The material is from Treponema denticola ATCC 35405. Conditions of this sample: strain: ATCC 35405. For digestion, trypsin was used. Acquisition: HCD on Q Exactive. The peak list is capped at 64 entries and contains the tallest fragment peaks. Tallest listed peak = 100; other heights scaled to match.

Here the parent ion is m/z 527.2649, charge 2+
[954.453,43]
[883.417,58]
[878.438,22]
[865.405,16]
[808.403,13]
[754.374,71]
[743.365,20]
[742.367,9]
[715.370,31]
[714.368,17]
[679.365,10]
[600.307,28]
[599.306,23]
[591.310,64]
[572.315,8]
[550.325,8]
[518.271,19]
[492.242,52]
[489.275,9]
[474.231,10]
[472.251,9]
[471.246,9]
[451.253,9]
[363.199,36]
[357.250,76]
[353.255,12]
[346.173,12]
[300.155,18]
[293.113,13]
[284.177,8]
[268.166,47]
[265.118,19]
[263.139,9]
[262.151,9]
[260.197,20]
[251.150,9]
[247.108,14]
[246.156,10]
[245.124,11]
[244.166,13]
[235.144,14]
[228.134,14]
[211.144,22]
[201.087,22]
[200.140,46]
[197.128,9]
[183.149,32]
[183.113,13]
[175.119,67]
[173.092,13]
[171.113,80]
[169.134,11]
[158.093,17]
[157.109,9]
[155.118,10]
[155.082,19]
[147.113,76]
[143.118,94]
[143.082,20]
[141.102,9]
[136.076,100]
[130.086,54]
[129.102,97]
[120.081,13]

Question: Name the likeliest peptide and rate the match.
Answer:
1. VAEYVETSR (confidence 99%)

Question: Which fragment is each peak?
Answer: y1 (175.119), y2 (262.151), y3 (363.199), y4 (492.242), y5 (591.310), y6 (754.374), y7 (883.417), y8 (954.453), b2 (171.113), b3 (300.155), y1-H2O (157.109), y1-NH3 (158.093), y2-NH3 (245.124), y3-NH3 (346.173), y4-H2O (474.231), y7-H2O (865.405), a2 (143.118), int AE-CO (173.092), int AE (201.087), int YV-CO (235.144), int YV (263.139), int EY-CO (265.118), int EY (293.113), imm(Y) (136.076)